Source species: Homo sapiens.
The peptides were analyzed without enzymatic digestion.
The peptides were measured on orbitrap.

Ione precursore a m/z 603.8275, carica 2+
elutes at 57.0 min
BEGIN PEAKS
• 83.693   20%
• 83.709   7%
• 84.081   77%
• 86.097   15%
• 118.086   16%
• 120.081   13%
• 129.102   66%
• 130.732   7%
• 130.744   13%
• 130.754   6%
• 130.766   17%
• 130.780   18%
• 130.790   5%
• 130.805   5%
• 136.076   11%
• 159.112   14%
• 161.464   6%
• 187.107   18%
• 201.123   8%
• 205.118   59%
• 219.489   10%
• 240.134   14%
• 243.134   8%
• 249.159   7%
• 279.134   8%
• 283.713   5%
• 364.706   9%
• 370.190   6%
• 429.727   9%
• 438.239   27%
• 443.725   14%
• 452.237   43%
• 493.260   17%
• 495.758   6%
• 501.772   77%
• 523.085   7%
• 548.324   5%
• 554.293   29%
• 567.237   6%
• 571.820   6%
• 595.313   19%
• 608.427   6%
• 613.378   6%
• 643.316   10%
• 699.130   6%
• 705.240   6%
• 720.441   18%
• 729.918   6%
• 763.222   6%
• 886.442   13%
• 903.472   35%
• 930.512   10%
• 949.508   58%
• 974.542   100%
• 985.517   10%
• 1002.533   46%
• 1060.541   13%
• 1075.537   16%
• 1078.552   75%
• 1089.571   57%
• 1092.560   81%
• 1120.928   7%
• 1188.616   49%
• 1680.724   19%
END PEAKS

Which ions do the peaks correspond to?
y1 +V at 118.086, y2 +S at 205.118, y6 at 720.441, y8 +ND at 949.508, y9 +E at 1078.552, b5 at 643.316, b7 +IF at 903.472, b7^2 at 452.237, b8 +V at 1002.533, b8^2 at 501.772, b9 +S at 1089.571, y2-H2O at 187.107, y9-H2O at 1060.541, b2-H2O at 240.134, b6-NH3^2 at 370.190, b7-NH3 at 886.442, b7-NH3^2 at 443.725, b8-NH3 at 985.517, b8-NH3^2 at 493.260, a8 at 974.542, p-NH3^2 at 595.313, Imm-K-NH3 at 84.081, Imm-L/I at 86.097, Imm-F at 120.081

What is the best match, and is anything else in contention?
KENDRIFVSV (99%)